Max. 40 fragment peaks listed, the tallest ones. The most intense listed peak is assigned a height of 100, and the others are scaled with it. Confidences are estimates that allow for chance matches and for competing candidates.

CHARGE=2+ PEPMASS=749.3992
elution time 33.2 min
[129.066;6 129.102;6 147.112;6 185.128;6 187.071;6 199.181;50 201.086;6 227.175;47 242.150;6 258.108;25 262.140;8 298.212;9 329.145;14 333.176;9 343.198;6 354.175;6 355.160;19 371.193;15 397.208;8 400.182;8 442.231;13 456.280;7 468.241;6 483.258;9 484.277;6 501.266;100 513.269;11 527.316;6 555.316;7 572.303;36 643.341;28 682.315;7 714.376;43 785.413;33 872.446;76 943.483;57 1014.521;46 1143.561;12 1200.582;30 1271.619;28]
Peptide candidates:
- LLAGEAASAAAAPAADK, high
Chemical formula: C64H108N18O23
Theoretical neutral mass: 1496.7835 Da
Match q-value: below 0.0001
Source protein: PWWP domain-containing protein (SMACR_04341, A0A8S9A1I4)
Observed mass: 1496.784 Da
Annotation: AG internal at 129.07, y1-H2O+ at 129.10, y1+ at 147.11, LA internal at 185.13, GE internal at 187.07, a2+ at 199.18, EA internal at 201.09, b2+ at 227.18, LAG internal at 242.15, AGE internal at 258.11, y2+ at 262.14, b3+ at 298.21, AGEA internal at 329.15, y3+ at 333.18, PAAD internal at 355.16, LAGE internal at 371.19, a5+ at 456.28, y5-H2O+ at 483.26, b5+ at 484.28, y5+ at 501.27, a6+ at 527.32, b6+ at 555.32, y6+ at 572.30, y7+ at 643.34, y8+ at 714.38, y9+ at 785.41, y10+ at 872.45, y11+ at 943.48, y12+ at 1014.52, y13+ at 1143.56, y14+ at 1200.58, y15+ at 1271.62

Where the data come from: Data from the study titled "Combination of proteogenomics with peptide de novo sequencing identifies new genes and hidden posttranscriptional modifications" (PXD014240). The sample derives from Sordaria macrospora. Sample conditions: strain: R19027 (wild type); genotype: wild type; genome: PRJNA391581; material: mycelium; time: 7 days; medium: BMM liquid medium; method: trypsin digestion, pH 8. Digestion: trypsin.